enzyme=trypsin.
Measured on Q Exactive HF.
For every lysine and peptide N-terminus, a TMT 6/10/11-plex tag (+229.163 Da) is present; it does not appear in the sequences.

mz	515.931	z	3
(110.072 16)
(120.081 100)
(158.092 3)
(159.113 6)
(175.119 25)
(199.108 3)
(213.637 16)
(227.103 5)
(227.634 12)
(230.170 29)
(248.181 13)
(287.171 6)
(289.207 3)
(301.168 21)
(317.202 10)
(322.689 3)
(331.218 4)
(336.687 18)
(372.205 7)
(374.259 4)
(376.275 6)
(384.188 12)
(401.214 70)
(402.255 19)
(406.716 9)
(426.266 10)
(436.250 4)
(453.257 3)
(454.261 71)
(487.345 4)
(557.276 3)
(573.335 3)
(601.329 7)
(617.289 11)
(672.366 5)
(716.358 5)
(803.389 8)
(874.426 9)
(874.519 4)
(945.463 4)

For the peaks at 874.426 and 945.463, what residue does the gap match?
The two peaks differ by 71.037; this matches alanine (A), residue mass 71.037.

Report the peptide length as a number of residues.
12 residues in total.

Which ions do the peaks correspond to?
175.12 (y_1); 401.21 (y_3); 617.29 (y_5); 716.36 (y_6); 803.39 (y_7); 874.43 (y_8); 945.46 (y_9); 317.20 (b_1); 454.26 (b_2); 227.63 (b_2 2+); 601.33 (b_3); 301.17 (b_3 2+); 672.37 (b_4); 336.69 (b_4 2+); 372.21 (b_5 2+); 158.09 (y_1-NH3); 384.19 (y_3-NH3); 436.25 (b_2-H2O); 406.72 (b_6-H2O 2+); 289.21 (a_1); 426.27 (a_2); 573.34 (a_3); 199.11 (int(PE-CO)); 227.10 (int(PE)); 110.07 (immonium H); 120.08 (immonium F); 230.17 (tag ion)

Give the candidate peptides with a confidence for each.
* SHFAASVTDPER - 0.99

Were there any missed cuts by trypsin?
None present.